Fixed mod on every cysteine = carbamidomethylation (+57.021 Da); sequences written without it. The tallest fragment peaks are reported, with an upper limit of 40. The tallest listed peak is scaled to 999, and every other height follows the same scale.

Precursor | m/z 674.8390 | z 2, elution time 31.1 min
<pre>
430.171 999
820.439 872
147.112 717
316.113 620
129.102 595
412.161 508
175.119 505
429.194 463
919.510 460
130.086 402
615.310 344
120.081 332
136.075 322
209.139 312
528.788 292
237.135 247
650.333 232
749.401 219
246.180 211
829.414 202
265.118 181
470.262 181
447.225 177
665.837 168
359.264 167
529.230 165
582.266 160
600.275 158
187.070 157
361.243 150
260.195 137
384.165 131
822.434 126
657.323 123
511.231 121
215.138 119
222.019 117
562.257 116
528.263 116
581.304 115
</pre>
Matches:
1. EYHVAVSSDTIK, 99%
Elemental formula: C59H93N15O21
Mass error: -2.7 ppm
Explained intensity: 63%
Bond coverage: 8 of 11
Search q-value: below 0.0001
Source protein: Protein FAM135A (Fam135a, Q6NS59)
Order not shown by the fragments: E1-Y2, S7-D9
Peak labels:
- 147.112: y1
- 260.195: y2
- 361.243: y3
- 650.333: y6
- 749.401: y7
- 820.439: y8
- 919.510: y9
- 528.788: y10(2+)
- 430.171: b3
- 600.275: b5
- 129.102: y1-18
- 130.086: y1-17
- 412.161: b3-18
- 511.231: b4-18
- 582.266: b5-18
- 265.118: a2
- 665.837: parent-18(2+)
- 209.139: int(HV-28)
- 215.138: int(TI)
- 237.135: int(HV)
- 136.075: imm(Y)

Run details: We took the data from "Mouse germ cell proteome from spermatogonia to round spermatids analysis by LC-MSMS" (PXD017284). The biological material was derived from Mus musculus. Conditions of this sample: material: male germ cells; time: round spermatids; fraction: fraction 1. Digest: trypsin. The instrument was Q Exactive HF, and the fragmentation method was HCD.